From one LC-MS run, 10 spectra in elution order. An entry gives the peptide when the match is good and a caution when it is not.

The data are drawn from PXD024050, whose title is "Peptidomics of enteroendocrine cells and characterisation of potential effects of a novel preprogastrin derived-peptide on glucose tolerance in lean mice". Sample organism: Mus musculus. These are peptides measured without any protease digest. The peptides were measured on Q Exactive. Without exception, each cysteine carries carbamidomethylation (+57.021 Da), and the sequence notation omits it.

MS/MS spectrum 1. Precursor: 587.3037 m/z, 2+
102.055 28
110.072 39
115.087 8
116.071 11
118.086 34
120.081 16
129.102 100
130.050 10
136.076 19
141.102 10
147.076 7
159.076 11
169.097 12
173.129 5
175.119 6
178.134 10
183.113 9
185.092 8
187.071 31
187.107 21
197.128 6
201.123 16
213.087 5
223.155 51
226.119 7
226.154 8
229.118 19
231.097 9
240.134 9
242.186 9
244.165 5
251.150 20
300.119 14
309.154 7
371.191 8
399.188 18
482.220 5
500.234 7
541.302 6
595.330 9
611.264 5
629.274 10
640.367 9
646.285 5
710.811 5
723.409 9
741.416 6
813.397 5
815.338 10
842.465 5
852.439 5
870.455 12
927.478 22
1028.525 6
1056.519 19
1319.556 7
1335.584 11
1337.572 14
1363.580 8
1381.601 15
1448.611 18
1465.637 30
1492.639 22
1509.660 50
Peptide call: KLPSDVTEGEV
Confidence: 0.99
Fragment ions: 118.086 is y1; 102.055 is imm. E; 927.478 is b9; 229.118 is y2-H2O; 1056.519 is b10; 870.455 is b8; 640.367 is b6; 242.186 is b2; 723.409 is b7-H2O; 1028.525 is a10; 541.302 is b5; 741.416 is b7; 852.439 is b8-H2O; 842.465 is a8

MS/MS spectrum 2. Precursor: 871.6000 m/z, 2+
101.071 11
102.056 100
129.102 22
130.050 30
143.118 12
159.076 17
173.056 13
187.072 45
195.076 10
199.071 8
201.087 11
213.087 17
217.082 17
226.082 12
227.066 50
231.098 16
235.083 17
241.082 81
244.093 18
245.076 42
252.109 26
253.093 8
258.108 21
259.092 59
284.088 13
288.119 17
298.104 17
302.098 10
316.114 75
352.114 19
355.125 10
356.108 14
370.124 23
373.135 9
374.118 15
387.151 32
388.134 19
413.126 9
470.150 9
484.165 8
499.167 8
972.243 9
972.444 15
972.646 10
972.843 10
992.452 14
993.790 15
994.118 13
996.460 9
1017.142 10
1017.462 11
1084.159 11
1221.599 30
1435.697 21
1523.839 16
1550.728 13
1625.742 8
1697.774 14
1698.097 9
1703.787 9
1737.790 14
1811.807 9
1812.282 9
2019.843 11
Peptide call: not identified

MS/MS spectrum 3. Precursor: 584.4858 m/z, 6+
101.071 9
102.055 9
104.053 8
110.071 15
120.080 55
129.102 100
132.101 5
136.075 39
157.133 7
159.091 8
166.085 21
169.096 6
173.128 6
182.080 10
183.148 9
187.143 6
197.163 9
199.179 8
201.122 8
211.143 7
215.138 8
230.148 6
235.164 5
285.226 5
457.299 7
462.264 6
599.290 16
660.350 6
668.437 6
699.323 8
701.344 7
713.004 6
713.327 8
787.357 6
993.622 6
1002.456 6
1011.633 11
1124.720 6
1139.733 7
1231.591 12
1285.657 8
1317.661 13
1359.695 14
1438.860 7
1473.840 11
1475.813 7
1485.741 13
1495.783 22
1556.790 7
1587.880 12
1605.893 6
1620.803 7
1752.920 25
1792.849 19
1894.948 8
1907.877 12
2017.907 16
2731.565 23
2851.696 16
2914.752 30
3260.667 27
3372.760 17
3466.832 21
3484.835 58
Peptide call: unassigned

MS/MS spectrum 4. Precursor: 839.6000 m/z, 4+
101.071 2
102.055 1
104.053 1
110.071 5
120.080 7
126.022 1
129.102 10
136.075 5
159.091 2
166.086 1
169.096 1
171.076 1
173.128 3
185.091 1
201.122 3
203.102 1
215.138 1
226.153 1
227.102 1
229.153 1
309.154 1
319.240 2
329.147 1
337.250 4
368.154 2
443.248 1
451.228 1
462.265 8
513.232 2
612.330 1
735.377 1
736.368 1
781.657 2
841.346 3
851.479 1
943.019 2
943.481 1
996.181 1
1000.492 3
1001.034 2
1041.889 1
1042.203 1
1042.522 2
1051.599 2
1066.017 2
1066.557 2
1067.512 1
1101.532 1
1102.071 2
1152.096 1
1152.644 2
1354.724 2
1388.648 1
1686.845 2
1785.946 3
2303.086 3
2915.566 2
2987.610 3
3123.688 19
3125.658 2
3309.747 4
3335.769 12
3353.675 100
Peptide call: unknown

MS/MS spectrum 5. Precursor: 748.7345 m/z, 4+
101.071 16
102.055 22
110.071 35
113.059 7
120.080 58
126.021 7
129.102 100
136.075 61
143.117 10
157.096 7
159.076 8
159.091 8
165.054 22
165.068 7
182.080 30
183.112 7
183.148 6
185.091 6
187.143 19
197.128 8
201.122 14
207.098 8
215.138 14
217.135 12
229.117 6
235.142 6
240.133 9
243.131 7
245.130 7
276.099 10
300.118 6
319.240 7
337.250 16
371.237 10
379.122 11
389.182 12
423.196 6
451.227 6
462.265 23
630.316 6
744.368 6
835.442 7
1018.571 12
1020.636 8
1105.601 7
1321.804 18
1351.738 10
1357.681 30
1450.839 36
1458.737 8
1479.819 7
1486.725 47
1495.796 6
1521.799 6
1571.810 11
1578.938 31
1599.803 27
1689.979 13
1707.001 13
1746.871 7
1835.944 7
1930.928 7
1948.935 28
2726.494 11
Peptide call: unassigned

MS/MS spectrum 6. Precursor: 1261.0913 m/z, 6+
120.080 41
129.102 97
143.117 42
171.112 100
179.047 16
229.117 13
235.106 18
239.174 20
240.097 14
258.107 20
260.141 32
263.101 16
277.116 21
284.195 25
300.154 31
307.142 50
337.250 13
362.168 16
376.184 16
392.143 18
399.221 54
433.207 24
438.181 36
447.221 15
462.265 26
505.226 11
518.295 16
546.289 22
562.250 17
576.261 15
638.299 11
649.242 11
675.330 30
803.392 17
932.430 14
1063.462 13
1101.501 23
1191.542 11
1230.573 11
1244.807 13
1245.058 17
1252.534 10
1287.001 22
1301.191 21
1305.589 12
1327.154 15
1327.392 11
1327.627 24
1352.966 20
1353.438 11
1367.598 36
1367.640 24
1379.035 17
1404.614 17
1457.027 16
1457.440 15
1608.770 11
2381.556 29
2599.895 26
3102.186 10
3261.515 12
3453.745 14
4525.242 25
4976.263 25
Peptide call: none found

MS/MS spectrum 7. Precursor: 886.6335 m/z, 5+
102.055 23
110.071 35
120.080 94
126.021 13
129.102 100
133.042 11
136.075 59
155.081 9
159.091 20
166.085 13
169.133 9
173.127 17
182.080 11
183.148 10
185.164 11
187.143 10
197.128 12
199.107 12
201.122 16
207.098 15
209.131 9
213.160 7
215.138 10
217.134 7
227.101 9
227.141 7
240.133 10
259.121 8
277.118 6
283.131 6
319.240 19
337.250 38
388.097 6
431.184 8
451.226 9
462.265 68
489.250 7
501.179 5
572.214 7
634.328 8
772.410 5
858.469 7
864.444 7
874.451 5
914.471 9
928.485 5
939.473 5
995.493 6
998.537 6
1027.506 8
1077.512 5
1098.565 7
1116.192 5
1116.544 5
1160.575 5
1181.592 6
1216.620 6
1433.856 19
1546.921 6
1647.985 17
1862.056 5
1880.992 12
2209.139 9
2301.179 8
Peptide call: none found

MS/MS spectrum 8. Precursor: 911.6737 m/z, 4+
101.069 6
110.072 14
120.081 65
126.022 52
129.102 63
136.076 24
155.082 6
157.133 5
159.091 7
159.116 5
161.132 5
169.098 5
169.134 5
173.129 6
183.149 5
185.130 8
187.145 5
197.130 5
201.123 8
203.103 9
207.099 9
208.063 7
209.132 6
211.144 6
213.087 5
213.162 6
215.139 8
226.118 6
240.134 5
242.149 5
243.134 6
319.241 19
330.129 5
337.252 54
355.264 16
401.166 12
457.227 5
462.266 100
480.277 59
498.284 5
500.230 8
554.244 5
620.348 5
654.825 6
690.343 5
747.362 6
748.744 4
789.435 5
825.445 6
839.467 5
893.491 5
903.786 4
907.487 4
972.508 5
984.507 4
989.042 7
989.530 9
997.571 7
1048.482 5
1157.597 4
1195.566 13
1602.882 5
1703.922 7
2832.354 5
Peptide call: unknown

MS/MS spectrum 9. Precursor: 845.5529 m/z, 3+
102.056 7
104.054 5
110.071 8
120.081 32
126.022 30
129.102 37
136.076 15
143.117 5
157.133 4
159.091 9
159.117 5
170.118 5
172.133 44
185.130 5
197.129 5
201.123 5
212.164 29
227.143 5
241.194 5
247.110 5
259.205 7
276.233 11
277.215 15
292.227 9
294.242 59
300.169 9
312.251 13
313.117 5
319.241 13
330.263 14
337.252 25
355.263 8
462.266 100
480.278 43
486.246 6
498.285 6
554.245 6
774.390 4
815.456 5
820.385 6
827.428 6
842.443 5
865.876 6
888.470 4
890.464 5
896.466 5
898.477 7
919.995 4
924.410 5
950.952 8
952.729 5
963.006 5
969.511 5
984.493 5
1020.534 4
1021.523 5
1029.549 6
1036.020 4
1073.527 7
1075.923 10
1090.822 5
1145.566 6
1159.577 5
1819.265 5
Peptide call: none found

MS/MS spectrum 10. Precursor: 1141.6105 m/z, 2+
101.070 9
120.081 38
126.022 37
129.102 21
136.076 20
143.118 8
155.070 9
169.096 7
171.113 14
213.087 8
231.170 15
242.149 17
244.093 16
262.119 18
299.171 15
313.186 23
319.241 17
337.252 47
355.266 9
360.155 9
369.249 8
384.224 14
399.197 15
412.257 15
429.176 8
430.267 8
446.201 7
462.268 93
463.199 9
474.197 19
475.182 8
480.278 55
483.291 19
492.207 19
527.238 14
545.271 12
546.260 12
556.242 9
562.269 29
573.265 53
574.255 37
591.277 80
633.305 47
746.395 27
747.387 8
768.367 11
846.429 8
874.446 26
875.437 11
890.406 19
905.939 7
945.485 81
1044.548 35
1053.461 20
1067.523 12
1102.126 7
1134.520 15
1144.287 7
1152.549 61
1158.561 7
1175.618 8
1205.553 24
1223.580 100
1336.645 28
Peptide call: PAMYVAIQAVLSLYASGRTTGI
Confidence: 0.70
Fragment ions: 945.485 is b9; 633.305 is b6; 1044.548 is b10; 562.269 is b5; 746.395 is b7; 874.446 is b8; 136.076 is imm. Y; 171.113 is y2-H2O; 463.199 is b4; 101.070 is imm. Q; 169.096 is b2